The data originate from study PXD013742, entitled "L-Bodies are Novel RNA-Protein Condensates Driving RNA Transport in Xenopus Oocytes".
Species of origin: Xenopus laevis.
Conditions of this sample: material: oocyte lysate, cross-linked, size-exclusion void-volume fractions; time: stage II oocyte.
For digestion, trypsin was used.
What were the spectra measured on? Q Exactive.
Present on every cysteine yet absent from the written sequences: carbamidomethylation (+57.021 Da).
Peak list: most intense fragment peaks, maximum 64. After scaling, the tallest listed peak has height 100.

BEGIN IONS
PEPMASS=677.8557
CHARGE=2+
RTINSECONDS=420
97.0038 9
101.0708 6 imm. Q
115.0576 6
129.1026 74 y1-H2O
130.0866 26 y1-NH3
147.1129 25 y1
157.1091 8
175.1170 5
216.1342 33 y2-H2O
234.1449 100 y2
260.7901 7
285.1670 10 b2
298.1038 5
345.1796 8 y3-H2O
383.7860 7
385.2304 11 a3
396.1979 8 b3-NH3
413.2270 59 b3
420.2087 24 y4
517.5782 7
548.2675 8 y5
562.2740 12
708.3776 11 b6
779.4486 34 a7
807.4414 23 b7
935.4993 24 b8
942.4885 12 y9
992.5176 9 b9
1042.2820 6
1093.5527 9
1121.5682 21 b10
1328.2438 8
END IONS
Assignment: RQQPPTVQGESK
Confidence: 0.99
Other possibilities: nothing close
Modified residues: none
Molecular formula: C56H95N19O20
Calculated mass: 1353.7001 Da
Mass error: -2.4 ppm
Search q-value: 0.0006
Protein: Y-box-binding protein 2-B (ybx2-b, P45441)
Residues: 274-285
Taxon: Xenopus laevis